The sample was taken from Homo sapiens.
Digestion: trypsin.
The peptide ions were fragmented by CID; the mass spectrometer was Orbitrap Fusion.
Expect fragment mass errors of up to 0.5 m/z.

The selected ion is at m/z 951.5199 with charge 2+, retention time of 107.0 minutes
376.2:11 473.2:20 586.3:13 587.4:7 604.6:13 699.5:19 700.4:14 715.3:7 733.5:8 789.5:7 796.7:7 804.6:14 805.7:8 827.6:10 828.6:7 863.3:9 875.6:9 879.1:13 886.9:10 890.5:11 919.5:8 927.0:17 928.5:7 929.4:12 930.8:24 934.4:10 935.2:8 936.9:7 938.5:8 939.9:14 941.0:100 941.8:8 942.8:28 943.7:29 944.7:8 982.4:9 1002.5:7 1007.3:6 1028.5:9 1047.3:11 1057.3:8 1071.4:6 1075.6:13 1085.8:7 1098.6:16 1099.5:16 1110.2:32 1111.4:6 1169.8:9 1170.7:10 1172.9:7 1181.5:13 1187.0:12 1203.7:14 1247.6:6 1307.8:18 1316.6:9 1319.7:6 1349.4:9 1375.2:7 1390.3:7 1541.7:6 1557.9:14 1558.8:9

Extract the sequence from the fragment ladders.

Precursor (2+) at m/z 951.5199: neutral mass 1901.025 Da.

The y series goes from the C-terminus, and its starting value is water plus a proton (19.018):
y1 376.2: +357.2 = K(+229.16)
y3 604.6: +228.4 = a gap consistent with D + L/I, or E + V, or M + P, or N + N
y4 733.5: +128.9 = E
y5 804.6: +71.1 = A
y6 875.6: +71.0 = A
y8 1075.6: +200.0 = a gap consistent with A + E, or L/I + S, or T + V
y9 1203.7: +128.1 = Q
y10 1316.6: +112.9 = L/I
y12 1557.9: +241.3 = a gap consistent with L/I + Q
Subtracting the last y ion from MH+: 344.1 = D with the terminal +229.16

We read the b series from the N-terminus, starting from a proton (1.007):
b2 473.2: +472.2 = a gap consistent with D + Q, or E + N, or G + W, or R + S, after taking off the terminal +229.16
b3 586.3: +113.1 = L/I
b4 699.5: +113.2 = L/I
b5 827.6: +128.1 = Q
b ion 1098.6: +271.0 = a gap consistent with D + R
b ion 1169.8: +71.2 = A

Given the precursor mass, the b ion at 473.2 and the y ion at 1557.9 break bonds that are 128.1 apart: Q

Reading, N- to C-terminus: (tmt)-DQLLQ[200.0]AAE[228.4]K(tmt) (unresolved stretches are given as masses). Any L could be I.

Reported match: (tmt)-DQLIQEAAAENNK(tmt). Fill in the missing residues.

200.0 = EA (calculated 200.080)
228.4 = NN (calculated 228.086)
Its calculated mass is 1901.026 Da, and the precursor gives 1901.025.

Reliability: near certain
Peak annotations: 942.8 -> parent-H2O++ | 473.2 -> b2+ | 699.5 -> b4+ | 1098.6 -> b8+ | 804.6 -> y5+ | 1203.7 -> y9+ | 1557.9 -> y12+ | 604.6 -> y3+ | 586.3 -> b3+ | 1075.6 -> y8+ | 376.2 -> y1+ | 827.6 -> b5+ | 1558.8 -> y12+ 13C | 1316.6 -> y10+ | 1169.8 -> b9+ | 875.6 -> y6+ | 733.5 -> y4+ | 805.7 -> y5+ 13C | 938.5 -> b6-H2O+ | 828.6 -> b5+ 13C